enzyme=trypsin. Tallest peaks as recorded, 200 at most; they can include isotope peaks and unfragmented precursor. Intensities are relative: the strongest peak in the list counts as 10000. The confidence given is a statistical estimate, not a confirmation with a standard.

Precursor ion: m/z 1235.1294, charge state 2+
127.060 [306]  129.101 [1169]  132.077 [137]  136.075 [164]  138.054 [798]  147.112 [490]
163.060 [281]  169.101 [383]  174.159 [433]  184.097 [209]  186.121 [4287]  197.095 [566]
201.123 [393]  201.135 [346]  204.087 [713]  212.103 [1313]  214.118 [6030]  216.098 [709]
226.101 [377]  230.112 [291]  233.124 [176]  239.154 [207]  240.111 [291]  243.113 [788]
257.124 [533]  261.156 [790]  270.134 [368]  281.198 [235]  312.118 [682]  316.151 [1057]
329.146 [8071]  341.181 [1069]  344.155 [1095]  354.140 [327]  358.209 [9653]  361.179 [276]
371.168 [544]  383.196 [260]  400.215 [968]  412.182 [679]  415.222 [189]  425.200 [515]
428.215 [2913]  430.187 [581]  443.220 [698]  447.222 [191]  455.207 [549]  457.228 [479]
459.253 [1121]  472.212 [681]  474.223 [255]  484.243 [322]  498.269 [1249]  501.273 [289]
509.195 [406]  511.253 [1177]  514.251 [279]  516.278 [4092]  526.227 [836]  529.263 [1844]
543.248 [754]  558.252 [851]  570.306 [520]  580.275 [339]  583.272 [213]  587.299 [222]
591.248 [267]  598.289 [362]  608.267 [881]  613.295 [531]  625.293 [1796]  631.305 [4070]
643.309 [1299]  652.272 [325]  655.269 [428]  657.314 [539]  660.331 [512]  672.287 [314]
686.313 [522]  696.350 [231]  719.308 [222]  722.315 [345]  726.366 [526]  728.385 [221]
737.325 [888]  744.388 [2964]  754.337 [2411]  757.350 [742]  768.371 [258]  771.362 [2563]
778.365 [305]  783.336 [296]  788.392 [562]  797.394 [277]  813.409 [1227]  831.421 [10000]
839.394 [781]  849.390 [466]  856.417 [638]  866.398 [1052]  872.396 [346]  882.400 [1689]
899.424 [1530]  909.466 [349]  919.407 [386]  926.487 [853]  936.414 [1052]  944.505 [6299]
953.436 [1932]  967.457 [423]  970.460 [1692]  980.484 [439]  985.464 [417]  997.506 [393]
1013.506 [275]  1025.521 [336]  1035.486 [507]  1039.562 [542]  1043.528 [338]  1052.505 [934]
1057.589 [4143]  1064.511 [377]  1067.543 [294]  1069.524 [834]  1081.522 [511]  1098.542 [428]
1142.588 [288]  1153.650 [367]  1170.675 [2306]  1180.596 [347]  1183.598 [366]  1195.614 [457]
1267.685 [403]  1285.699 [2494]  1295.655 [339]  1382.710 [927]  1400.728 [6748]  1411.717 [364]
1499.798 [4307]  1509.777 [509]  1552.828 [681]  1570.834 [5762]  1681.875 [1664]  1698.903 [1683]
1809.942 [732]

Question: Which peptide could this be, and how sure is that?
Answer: NVDVTNQQAVDDLLLSLDGTPNK, probability 0.99

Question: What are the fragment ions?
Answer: y8+ 831.421 | y3+ 358.209 | b3+ 329.146 | y13+ 1400.728 | y9+ 944.505 | b2+ 214.118 | y15+ 1570.834 | y14+ 1499.798 | a2+ 186.121 | y10+ 1057.589 | y5+ 516.278 | y6+ 631.305 | y7+ 744.388 | b4+ 428.215 | b7+ 771.362 | y12+ 1285.699 | b7-NH3+ 754.337 | y11+ 1170.675 | b9-NH3+ 953.436 | b5+ 529.263 | b6-H2O+ 625.293 | b9+ 970.460 | b8-NH3+ 882.400 | y16+ 1698.903 | y16-NH3+ 1681.875 | b8+ 899.424 | int(PN) 212.103 | b6+ 643.309 | y5-H2O+ 498.269 | y8-H2O+ 813.409 | b5-H2O+ 511.253 | y1-H2O+ 129.101 | y4+ 459.253 | int(TNQ) 344.155 | y3-NH3+ 341.181 | int(DVT) 316.151 | b10-NH3+ 1052.505 | y13-H2O+ 1382.710 | y9-H2O+ 926.487 | b10+ 1069.524 | y2+ 261.156 | int(TN) 216.098 | b3-NH3+ 312.118 | int(TNQQ) 472.212 | y15-H2O+ 1552.828 | b2-NH3+ 197.095 | int(NQQ) 371.168 | int(QQ) 257.124 | y6-H2O+ 613.295 | y1+ 147.112 | int(DDLL) 457.228 | y12-H2O+ 1267.685 | int(VT) 201.123 | y11-NH3+ 1153.650 | int(VDVT) 415.222